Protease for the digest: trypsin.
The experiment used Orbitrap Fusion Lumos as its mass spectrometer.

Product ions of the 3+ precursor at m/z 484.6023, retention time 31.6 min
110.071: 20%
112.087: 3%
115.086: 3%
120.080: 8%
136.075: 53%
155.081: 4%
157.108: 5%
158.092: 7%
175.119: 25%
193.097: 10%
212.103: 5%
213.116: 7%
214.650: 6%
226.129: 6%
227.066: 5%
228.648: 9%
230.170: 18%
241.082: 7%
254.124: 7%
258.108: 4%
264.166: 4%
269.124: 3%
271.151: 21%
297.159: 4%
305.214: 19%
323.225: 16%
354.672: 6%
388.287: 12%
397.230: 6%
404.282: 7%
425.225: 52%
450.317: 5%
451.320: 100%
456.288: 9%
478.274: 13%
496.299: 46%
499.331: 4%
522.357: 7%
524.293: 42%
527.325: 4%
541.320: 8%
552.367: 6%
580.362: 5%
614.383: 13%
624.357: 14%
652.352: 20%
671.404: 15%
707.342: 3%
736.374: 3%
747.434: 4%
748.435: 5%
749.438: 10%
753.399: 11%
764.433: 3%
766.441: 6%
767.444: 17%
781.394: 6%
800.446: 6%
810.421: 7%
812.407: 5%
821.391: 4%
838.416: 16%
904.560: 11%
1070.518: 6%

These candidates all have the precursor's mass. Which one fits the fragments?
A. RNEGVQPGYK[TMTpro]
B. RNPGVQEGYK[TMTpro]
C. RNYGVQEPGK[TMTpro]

RNPGVQEGYK[TMTpro], labeled B.

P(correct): 0.99
Peak labels: 112.087 -> Imm-R-NH3 | 136.075 -> Imm-Y | 155.081 -> internal-PG | 212.103 -> internal-NP | 213.116 -> b4^2+ | 254.124 -> b2-NH3 | 258.108 -> internal-QE | 269.124 -> internal-NPG | 271.151 -> b2 | 305.214 -> tag ion | 397.230 -> a4 | 425.225 -> b4 | 451.320 -> y1 | 496.299 -> a5 | 524.293 -> b5 | 614.383 -> y2 | 624.357 -> a6 | 652.352 -> b6 | 671.404 -> y3 | 753.399 -> a7 | 781.394 -> b7 | 800.446 -> y4 | 810.421 -> a8 | 821.391 -> b8-NH3 | 838.416 -> b8